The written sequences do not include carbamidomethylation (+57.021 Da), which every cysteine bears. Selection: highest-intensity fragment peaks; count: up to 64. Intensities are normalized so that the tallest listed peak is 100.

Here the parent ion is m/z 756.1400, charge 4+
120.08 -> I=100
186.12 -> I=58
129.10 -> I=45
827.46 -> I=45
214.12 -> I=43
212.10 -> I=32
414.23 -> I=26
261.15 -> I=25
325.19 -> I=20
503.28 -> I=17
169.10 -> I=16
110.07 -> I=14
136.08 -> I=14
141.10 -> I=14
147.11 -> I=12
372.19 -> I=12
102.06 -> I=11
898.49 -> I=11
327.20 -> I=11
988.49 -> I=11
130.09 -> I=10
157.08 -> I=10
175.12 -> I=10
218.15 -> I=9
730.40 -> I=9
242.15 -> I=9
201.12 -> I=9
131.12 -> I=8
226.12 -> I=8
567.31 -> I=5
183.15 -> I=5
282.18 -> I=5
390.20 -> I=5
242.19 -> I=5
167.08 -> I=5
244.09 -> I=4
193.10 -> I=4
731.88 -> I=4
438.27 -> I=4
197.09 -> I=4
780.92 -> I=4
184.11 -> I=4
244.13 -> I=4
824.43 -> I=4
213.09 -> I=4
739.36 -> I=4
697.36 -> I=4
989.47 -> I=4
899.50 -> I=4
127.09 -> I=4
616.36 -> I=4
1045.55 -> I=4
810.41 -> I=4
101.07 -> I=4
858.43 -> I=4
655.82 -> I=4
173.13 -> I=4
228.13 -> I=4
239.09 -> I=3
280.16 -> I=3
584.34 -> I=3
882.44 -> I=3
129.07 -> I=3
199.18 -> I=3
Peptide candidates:
  NVIKEKYGKDATNVGDEGGFAPNILENK picked at isotope +1 - good, 90%
Modified residues: none; Elemental formula: C132H210N36O45; Share of listed intensity explained: 79%; From protein: Alpha-enolase (ENO1, P06733); Protein positions: 194-221; Measured neutral mass: 3020.531 Da (M+1 peak); Residues the ladder does not order: N1-V2, K4-E5, K6-V14, G15-G19
Assignments: 102.06: imm. E | 120.08: imm. F | 129.10: y1-H2O+ | 130.09: y1-NH3+ | 136.08: imm. Y | 141.10: int AP-CO | 147.11: y1+ | 169.10: int AP | 184.11: int PN-CO | 186.12: a2+ | 197.09: b2-NH3+ | 212.10: int PN | 214.12: b2+ | 228.13: int NI | 242.19: int IK | 244.09: int EN | 244.13: y2-NH3+ | 261.15: y2+ | 325.19: int PNI | 327.20: b3+ | 372.19: y3-H2O+ | 390.20: y3+ | 414.23: y7++ | 438.27: b4-NH3+ | 503.28: y4+ | 567.31: b5-NH3+ | 584.34: b5+ | 616.36: y5+ | 730.40: y6+ | 780.92: b14++ | 827.46: y7+ | 858.43: b16-NH3++ | 898.49: y8+ | 988.49: b19++

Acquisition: The sample analysed here came from Homo sapiens. The sample: material: peripheral blood mononuclear cells; treatment: untreated control; extract: cytoplasmic proteins; method: LC-MS/MS, Q Exactive. Digestion protease: trypsin. Fragmentation | HCD.